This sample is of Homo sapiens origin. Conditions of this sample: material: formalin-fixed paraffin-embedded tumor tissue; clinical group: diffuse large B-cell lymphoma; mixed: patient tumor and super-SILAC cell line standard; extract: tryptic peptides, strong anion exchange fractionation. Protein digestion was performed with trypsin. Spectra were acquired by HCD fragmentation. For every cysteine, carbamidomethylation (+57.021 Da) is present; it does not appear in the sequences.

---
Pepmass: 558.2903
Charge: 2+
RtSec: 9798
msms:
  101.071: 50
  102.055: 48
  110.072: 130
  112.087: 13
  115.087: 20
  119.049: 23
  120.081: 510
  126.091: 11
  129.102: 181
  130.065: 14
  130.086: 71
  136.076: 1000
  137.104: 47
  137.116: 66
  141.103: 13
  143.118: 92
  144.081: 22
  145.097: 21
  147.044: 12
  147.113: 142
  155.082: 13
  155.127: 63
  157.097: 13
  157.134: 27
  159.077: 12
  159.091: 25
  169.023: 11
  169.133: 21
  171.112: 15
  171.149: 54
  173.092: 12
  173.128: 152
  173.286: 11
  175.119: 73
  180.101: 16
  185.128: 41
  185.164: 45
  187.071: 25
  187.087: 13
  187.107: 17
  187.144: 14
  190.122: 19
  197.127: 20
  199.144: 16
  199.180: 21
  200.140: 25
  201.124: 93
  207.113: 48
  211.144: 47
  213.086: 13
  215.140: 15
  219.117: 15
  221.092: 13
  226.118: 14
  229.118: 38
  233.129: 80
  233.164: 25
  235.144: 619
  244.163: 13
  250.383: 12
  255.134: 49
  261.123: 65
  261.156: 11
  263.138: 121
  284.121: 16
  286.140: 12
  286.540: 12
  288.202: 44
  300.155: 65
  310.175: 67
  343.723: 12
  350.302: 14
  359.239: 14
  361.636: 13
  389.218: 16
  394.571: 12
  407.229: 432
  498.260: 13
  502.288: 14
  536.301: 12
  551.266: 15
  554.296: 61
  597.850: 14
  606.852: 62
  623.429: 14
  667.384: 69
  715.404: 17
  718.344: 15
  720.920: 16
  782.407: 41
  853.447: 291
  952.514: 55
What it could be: {"YVAN[+0.9840]LFPYK": 0.70, "YVAN[+0.9840]IFPYK": 0.30}
Observed mass: 1114.566 Da
Annotated peaks for the leading candidate: 147.113 y1, 310.175 y2, 407.229 y3, 554.296 y4, 667.384 y5, 782.407 y6, 853.447 y7, 952.514 y8, 263.138 b2, 129.102 y1-H2O, 130.086 y1-NH3, 389.218 y3-H2O, 235.144 a2, 143.118 int VA-CO, 159.077 int AN[+0.9840]-CO, 171.112 int VA, 187.071 int AN[+0.9840], 201.124 int N[+0.9840]L-CO, 229.118 int N[+0.9840]L, 233.129 int PY-CO, 261.123 int PY, 286.140 int VAN[+0.9840], 300.155 int AN[+0.9840]L, 120.081 imm. F, 136.076 imm. Y